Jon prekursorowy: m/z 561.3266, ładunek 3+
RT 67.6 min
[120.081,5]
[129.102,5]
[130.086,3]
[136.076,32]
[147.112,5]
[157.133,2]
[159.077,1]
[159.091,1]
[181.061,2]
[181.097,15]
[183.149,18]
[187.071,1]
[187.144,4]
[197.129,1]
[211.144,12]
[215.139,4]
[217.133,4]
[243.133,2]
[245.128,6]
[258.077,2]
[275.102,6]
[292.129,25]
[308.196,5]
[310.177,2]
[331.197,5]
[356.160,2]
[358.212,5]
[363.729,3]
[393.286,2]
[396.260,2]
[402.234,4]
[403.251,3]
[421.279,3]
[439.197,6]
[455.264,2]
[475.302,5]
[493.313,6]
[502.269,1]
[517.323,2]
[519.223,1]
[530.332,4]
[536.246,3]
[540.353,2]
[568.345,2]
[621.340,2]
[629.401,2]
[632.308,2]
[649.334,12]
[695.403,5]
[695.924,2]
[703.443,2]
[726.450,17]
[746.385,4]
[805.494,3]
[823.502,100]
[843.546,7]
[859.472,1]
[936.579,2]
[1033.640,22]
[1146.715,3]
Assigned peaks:
| m/z | ion |
|---|---|
| 120.081 | imm. F |
| 129.102 | y1-H2O |
| 130.086 | y1-NH3 |
| 136.076 | imm. Y |
| 147.112 | y1 |
| 183.149 | internal PL-CO |
| 197.129 | internal PV |
| 211.144 | internal PL |
| 217.133 | internal FP-CO |
| 245.128 | internal FP |
| 275.102 | b2-NH3 |
| 292.129 | b2 |
| 308.196 | internal PLP |
| 331.197 | y3 |
| 358.212 | internal FPL |
| 363.729 | y7(2+) |
| 396.260 | internal PVKA |
| 402.234 | y4 |
| 403.251 | y8-H2O(2+) |
| 421.279 | internal PLPI |
| 439.197 | b3 |
| 455.264 | internal FPLP |
| 493.313 | internal PPVKA |
| 517.323 | y10(2+) |
| 519.223 | b4-NH3 |
| 530.332 | y5 |
| 536.246 | b4 |
| 621.340 | a5 |
| 629.401 | y6 |
| 632.308 | b5-NH3 |
| 649.334 | b5 |
| 695.924 | y13(2+) |
| 726.450 | y7 |
| 746.385 | b6 |
| 805.494 | y8-H2O |
| 823.502 | y8 |
| 859.472 | b7 |
| 936.579 | y9 |
| 1033.640 | y10 |
| 1146.715 | y11 |
Suggested sequence: YQFPLPIPPVKAPSK
Confidence: almost certain
Mods: none
Elemental formula: C83H128N18O19
Theoretical neutral mass: 1680.9603 Da
Explained intensity: 84%
Cleavages seen: 12 of 14
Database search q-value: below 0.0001
Observed mass: 1680.958 Da
Stretches of unproven order: Y1-Q2, P13-S14

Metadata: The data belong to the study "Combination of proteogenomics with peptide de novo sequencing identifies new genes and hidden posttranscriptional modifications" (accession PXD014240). Species: Sordaria macrospora. Experimental condition: strain: R19027 (wild type); genotype: wild type; genome: PRJNA391581; material: mycelium; time: 7 days; medium: BMM liquid medium; method: trypsin digestion, pH 8. The sample was digested using trypsin.